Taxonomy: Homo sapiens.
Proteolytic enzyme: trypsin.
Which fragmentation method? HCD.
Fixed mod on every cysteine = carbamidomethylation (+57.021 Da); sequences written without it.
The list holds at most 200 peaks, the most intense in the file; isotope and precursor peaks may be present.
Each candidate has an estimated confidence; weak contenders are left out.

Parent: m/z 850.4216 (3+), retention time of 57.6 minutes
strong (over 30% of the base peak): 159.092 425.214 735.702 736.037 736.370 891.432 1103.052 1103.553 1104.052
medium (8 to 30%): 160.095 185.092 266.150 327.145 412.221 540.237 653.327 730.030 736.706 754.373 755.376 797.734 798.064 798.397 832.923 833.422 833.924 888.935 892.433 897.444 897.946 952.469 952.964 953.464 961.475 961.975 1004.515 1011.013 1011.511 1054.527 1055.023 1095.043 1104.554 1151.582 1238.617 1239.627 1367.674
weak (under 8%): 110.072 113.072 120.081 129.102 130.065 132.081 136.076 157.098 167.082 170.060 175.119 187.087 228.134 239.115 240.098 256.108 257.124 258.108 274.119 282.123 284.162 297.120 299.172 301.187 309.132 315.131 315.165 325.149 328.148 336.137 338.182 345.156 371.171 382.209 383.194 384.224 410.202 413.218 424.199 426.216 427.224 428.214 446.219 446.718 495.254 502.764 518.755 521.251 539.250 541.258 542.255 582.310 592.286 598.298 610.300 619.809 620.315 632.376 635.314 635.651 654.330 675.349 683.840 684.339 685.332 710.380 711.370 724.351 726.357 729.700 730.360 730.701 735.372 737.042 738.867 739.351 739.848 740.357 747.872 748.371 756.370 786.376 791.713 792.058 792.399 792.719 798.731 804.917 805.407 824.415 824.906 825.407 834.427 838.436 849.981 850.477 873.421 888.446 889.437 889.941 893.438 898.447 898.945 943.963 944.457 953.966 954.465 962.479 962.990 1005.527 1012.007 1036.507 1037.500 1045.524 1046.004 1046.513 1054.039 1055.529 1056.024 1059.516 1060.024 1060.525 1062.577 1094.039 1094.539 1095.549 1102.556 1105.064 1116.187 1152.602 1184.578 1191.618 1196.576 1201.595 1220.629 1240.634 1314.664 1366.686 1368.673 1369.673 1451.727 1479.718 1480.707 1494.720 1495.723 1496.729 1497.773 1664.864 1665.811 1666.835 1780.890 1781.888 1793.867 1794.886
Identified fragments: 175.119: y1+ +R, 338.182: y2+ +Y, 425.214: y3+ +S, 540.237: y4+ +D, 653.327: y5+ +L, 754.373: y6+ +T, 891.432: y7+ +H, 446.219: y7++, 1004.515: y8+ +L, 502.764: y8++, 1151.582: y9+ +F, 1238.617: y10+ +S, 619.809: y10++, 1366.686: y11+ +Q, 683.840: y11++, 1494.720: y12+ +Q, 747.872: y12++, 832.923: y14++ +GL, 1793.867: y15+ +Q[+0.9840], 897.444: y15++, 961.475: y16++ +Q, 1011.013: y17++ +V, 1054.527: y18++ +S, 1103.052: y19++ +P, 735.702: y19+++, 797.734: y20+++ +W, 345.156: b3+ +ASW, 756.370: b7+, 635.314: y5-H2O+, 873.421: y7-H2O+, 738.867: y12-H2O++, 824.415: y14-NH3++, 888.446: y15-H2O++, 888.935: y15-NH3++, 952.469: y16-H2O++, 952.964: y16-NH3++, 1045.524: y18-H2O++, 1046.004: y18-NH3++, 1094.039: y19-H2O++, 327.145: b3-H2O+, 424.199: b4-H2O+, 610.300: b6-H2O+, 1037.500: b10-H2O+, 157.098: int. PS-CO, 167.082: int. PS-H2O, 185.092: int. PS, 228.134: int. VQ, 239.115: int. HT, 256.108: int. SW-H2O, 257.124: int. QQ, 258.108: int. QQ[+0.9840], 266.150: int. PSV-H2O, 274.119: int. SW, 284.162: int. PSV, 299.172: int. GLQ, 315.131: int. QQ[+0.9840]G, 315.165: int. SVQ, 371.171: int. SWP, 412.221: int. PSVQ, 428.214: int. QQ[+0.9840]GL, 541.258: int. PSVQQ[+0.9840], 110.072: immonium H, 120.081: immonium F, 136.076: immonium Y, 159.092: immonium W, 160.095: immonium W iso1, 328.148: b3-H2O+ iso1, 426.216: y3+ iso1, 446.718: y7++ iso1, 620.315: y10++ iso1, 654.330: y5+ iso1, 736.037: y19+++ iso1, 736.370: y19+++ iso2, 736.706: y19+++ iso3, 748.371: y12++ iso1, 755.376: y6+ iso1, 798.064: y20+++ iso1, 798.397: y20+++ iso2, 798.731: y20+++ iso3, 833.422: y14++ iso1, 833.924: y14++ iso2, 834.427: y14++ iso3, 889.437: y15-NH3++ iso1, 889.941: y15-NH3++ iso2, 892.433: y7+ iso1, 893.438: y7+ iso2, 897.946: y15++ iso1, 898.447: y15++ iso2, 898.945: y15++ iso3, 953.464: y16-NH3++ iso1, 953.966: y16-NH3++ iso2, 954.465: y16-NH3++ iso3, 961.975: y16++ iso1, 962.479: y16++ iso2, 1005.527: y8+ iso1, 1011.511: y17++ iso1, 1012.007: y17++ iso2, 1046.513: y18-NH3++ iso1, 1055.023: y18++ iso1, 1055.529: y18++ iso2, 1056.024: y18++ iso3, 1094.539: y19-H2O++ iso1, 1095.043: y19-H2O++ iso2, 1095.549: y19-H2O++ iso3, 1103.553: y19++ iso1, 1104.052: y19++ iso2, 1104.554: y19++ iso3, 1239.627: y10+ iso1, 1240.634: y10+ iso2
Putative IDs:
- ASWPSVQQ[+0.9840]GLQQSFLHTLDSYR (0.75)
- ASWPSVQQGLQQ[+0.9840]SFLHTLDSYR (0.15)
- ASWPSVQQGLQ[+0.9840]QSFLHTLDSYR (0.10)
Taxon: Homo sapiens